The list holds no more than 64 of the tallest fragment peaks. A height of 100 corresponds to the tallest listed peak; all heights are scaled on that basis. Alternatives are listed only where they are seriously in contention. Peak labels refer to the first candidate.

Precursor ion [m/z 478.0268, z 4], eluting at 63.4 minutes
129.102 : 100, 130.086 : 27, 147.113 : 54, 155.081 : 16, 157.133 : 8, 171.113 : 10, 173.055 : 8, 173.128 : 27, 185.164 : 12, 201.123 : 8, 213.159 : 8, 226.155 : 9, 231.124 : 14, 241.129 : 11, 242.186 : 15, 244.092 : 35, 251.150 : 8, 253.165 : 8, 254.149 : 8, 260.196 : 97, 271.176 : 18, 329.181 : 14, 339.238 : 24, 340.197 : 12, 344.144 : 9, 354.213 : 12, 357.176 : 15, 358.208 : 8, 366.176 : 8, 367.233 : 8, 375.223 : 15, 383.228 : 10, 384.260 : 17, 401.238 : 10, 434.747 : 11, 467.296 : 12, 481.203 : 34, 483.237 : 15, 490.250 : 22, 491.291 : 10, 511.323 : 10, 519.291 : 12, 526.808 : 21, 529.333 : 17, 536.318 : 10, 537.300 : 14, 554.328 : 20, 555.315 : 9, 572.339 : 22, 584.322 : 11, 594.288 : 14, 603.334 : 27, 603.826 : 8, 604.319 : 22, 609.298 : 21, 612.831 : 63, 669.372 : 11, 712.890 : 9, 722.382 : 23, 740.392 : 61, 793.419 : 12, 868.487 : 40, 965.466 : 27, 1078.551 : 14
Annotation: y1 = 147.113, y2 = 260.196, y3 = 375.223, y4 = 490.250, y5 = 603.334, y6 = 740.392, y7 = 868.487, y7++ = 434.747, y8++ = 491.291, y9++ = 526.808, y10++ = 584.322, y11++ = 612.831, y12++ = 669.372, y13++ = 712.890, b2 = 271.176, b3 = 384.260, b5 = 572.339, y1-H2O = 129.102, y1-NH3 = 130.086, y2-H2O = 242.186, y6-H2O = 722.382, y11-H2O++ = 603.826, y11-NH3++ = 604.319, b2-H2O = 253.165, b2-NH3 = 254.149, b3-NH3 = 367.233, b4-H2O = 467.296, b5-H2O = 554.328, b5-NH3 = 555.315, int(LG) = 171.113, int(GD) = 173.055, int(SL-CO) = 173.128, int(VL-CO) = 185.164, int(SL) = 201.123, int(VL) = 213.159, int(GDA) = 244.092, int(HL) = 251.150, int(LDD) = 344.144, int(LGDA) = 357.176, int(HLD) = 366.176, int(VLTS) = 401.238, int(HLDD) = 481.203
Best hit: (carb)-KVLTSLGDAIKHLDDLK
Estimated confidence: near certain
Modifications: carbamylation on the N-terminus
Monoisotopic mass: 1908.0680 Da
Precursor error: +5.3 ppm
Order taken from the database: K1-V2

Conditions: The origin of the sample is Homo sapiens. Sample details: clinical group: histologically normal; time: fetal; material: testis; extract: basic reversed-phase peptide fractionation; method: basic reversed-phase fractionation, LTQ Orbitrap Elite; fraction: 14. Digest: trypsin. Fragmented by HCD.